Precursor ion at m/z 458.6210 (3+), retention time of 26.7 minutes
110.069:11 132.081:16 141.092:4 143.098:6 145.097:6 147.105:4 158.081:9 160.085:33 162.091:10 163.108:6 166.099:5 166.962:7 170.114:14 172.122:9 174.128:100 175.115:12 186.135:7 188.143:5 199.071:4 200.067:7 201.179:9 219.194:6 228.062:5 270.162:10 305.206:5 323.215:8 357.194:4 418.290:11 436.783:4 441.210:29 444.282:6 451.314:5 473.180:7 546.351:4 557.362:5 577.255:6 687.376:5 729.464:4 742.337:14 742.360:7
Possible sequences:
* (itraq8)-RLLGQIVDR [90%]
Formula: C53[13C]7H108N19[15N]O16
Calculated mass: 1372.8457 Da
Explained intensity: 3%
Taxon: Mus musculus
Ions assigned:
mz,ion
436.783,b_5 2+
557.362,b_2-NH3
687.376,y_6

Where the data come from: Derived from Mus musculus. Recorded for this sample: material: cultured fibroblast cells; time: 24 h treatment; medium: DMEM with 10% fetal bovine serum; mixed in run: normal NIH-3T3 and Ras-transformed NIH-3T3 cells treated with vehicle (DMSO), geldanamycin, PU-H71 or pochoxime A. The protease here was trypsin. MS/MS acquired on TripleTOF 5600.